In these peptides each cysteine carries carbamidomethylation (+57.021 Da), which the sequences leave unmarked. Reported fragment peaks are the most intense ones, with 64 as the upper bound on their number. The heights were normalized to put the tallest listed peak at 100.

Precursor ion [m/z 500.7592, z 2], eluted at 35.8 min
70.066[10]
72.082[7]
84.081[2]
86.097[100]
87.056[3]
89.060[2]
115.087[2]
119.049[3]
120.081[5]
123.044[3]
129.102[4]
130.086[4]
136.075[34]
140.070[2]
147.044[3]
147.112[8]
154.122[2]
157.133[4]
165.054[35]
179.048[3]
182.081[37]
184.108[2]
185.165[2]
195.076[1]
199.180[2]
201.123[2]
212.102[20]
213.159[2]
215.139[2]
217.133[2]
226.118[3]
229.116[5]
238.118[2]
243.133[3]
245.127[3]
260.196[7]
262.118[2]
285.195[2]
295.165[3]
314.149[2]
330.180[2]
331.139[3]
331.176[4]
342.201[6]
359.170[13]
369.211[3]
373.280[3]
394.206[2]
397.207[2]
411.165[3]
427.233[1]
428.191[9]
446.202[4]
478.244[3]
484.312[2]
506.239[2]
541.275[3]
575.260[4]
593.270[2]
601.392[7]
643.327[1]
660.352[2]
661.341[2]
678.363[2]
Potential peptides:
1. FPNFSILY [firm]
Molecular formula: C51H69N9O12
Intensity explained: 60%
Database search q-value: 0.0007
Organism: Homo sapiens
Precursor neutral mass: 999.504 Da
Specificity: one end was not made by the enzyme
Residues the ladder does not order: F1-P2
Explained peaks:
| m/z | ion |
|---|---|
| 70.066 | imm(P) |
| 86.097 | imm(L/I) |
| 87.056 | imm(N) |
| 120.081 | imm(F) |
| 136.075 | imm(Y) |
| 182.081 | y(1) |
| 184.108 | internal PN-CO |
| 201.123 | internal SI |
| 212.102 | internal PN |
| 217.133 | a(2) |
| 245.127 | b(2) |
| 262.118 | internal NF |
| 295.165 | y(2) |
| 331.176 | a(3) |
| 359.170 | b(3) |
| 446.202 | internal PNFS |
| 478.244 | a(4) |
| 506.239 | b(4) |
| 575.260 | b(5)-H2O |
| 593.270 | b(5) |

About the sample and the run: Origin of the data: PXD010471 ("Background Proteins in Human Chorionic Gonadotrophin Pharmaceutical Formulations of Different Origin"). Derived from Homo sapiens. The study surveys proteins other than human chorionic gonadotrophin in commercial hCG pharmaceutical formulations. Several batches of urine-derived products and one recombinant product were digested and analysed by shotgun proteomics to identify contaminating urinary proteins. The sample was digested using trypsin. Tandem mass spectra were obtained on Q Exactive by means of HCD fragmentation.